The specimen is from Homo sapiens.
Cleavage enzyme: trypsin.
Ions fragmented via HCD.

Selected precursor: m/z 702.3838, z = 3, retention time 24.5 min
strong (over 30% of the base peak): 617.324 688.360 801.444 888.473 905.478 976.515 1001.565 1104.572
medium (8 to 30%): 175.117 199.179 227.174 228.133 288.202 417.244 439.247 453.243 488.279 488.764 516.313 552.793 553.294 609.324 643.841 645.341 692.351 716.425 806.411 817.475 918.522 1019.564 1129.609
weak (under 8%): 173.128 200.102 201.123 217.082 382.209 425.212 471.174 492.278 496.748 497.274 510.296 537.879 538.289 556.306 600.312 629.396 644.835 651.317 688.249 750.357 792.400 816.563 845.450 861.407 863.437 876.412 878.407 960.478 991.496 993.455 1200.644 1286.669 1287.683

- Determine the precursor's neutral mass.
  (m/z − 1.00728) × 3 = 2104.130 Da.

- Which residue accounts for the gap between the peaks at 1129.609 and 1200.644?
  The step is 71.035; alanine (A) has residue mass 71.037 and matches it.

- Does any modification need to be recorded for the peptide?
  Yes. Modification list: deamidation on Q17.

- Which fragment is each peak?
  173.128 (LS-CO internal), 175.117 (y1), 199.179 (a2), 200.102 (AQ internal), 201.123 (LS internal), 227.174 (b2), 288.202 (y2), 417.244 (y3), 453.243 (b8 2+), 488.279 (y4), 488.764 (b9 2+), 492.278 (y9-H2O 2+), 552.793 (b10 2+), 553.294 (b10 2+ isotope), 556.306 (y10-H2O 2+), 609.324 (b11 2+), 617.324 (y5), 643.841 (b12-H2O 2+), 688.360 (y6), 801.444 (y7), 806.411 (b7), 888.473 (y8), 905.478 (b8), 976.515 (b9), 1001.565 (y9), 1104.572 (b10), 1129.609 (y10), 1200.644 (y11), 1286.669 (b12-H2O), 1287.683 (b12-H2O isotope)

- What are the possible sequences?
  ILEAHQNVAQLSLAEAQ[Deamidated]LR (99%)

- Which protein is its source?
  Fermitin family homolog 3 (FERMT3, Q86UX7), residues 524 to 542.